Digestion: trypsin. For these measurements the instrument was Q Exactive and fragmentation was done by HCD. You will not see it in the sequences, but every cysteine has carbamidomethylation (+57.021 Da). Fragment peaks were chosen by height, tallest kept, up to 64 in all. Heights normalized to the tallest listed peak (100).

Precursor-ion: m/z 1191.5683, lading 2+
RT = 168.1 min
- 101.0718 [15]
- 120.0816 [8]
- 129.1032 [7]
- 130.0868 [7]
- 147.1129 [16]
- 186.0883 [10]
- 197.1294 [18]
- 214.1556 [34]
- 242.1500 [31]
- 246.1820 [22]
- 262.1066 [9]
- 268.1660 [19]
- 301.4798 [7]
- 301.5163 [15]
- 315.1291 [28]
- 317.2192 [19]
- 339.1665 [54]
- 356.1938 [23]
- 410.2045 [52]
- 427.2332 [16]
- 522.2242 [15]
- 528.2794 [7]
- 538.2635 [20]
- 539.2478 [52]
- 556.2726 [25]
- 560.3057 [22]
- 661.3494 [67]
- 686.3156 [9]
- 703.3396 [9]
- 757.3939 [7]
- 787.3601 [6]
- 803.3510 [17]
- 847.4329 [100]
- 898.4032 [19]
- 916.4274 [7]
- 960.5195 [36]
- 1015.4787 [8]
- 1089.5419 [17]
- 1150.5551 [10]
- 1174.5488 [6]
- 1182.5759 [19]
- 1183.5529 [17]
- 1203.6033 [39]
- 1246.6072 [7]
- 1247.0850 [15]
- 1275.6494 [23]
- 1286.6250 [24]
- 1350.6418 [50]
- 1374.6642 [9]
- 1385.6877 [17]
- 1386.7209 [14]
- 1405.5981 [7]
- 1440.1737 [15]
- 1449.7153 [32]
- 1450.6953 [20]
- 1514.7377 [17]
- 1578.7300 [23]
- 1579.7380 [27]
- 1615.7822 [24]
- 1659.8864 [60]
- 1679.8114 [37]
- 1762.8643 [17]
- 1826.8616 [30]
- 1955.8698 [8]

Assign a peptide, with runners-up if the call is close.
QLNAEFTEVM[+15.9949]NEIWTNEAVK - confident

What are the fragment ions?
ion	m/z
a1	101.0718
immonium F	120.0816
y1-H2O	129.1032
y1-NH3	130.0868
y1	147.1129
internal NA	186.0883
a2	214.1556
b2	242.1500
y2	246.1820
internal NAE	315.1291
y3	317.2192
b3-NH3	339.1665
b3	356.1938
b4-NH3	410.2045
b4	427.2332
a5	528.2794
b5-H2O	538.2635
b5-NH3	539.2478
b5	556.2726
y5	560.3057
y6	661.3494
b6-NH3	686.3156
b6	703.3396
b7-NH3	787.3601
y7	847.4329
y8	960.5195
b9-NH3	1015.4787
precursor-H2O(2+)	1182.5759
y10	1203.6033
y11	1350.6418
b12-NH3	1405.5981
y12	1449.7153
y13	1578.7300
y13 M+1	1579.7380
y14	1679.8114
y15-CH4SO	1762.8643
y15	1826.8616

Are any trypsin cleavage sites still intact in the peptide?
No missed cleavages.

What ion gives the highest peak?
The ion at m/z 847.4329 is y7, corresponding to the last 7 residues (WTNEAVK), charge 1+.

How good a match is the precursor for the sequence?
Using the theoretical m/z of 1191.5677, one obtains an error of +0.5 ppm.

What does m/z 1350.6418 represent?
The annotation at m/z 1350.6418 is y11, which stands for the last 11 residues (MNEIWTNEAVK), charge 1+.